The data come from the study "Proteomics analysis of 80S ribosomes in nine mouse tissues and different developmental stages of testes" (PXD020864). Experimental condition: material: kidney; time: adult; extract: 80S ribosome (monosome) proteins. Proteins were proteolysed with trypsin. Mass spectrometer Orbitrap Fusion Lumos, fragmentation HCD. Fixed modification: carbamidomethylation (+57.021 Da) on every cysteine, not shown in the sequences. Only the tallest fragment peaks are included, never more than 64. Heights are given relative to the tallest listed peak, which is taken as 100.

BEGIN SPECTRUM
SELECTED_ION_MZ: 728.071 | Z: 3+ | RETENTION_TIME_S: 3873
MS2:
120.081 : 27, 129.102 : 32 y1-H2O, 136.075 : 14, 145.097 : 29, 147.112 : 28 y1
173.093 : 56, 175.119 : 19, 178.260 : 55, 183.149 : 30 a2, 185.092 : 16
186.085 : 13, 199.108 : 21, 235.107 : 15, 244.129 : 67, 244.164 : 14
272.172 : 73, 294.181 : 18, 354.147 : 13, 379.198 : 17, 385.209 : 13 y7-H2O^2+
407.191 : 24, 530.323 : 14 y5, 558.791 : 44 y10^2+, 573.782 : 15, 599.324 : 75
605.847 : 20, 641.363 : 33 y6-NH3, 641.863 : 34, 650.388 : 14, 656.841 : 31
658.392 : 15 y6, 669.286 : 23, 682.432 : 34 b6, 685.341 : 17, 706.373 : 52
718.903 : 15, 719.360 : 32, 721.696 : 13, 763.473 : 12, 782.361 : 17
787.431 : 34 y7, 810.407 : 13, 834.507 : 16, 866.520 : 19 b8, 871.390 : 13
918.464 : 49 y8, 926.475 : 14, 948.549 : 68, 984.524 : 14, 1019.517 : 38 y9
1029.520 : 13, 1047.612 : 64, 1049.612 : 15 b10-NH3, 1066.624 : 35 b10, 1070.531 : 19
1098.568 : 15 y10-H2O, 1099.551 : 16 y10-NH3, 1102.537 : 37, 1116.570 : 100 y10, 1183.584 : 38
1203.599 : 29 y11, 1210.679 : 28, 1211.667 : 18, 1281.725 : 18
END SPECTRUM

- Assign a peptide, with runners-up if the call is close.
  PIKVLMPSLSPTMEQGNIVK (confidence 99%)

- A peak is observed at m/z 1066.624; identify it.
  What appears at m/z 1066.624 is b10, namely the first 10 residues (PIKVLMPSLS), charge 1+.

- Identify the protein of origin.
  Pyruvate dehydrogenase protein X component, mitochondrial (Pdhx, Q8BKZ9), residues 56 to 75.

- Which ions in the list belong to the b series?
  b6, b8 and b10.

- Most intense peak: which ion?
  The signal at m/z 1116.570 corresponds to y10, namely the last 10 residues (PTMEQGNIVK), charge 1+.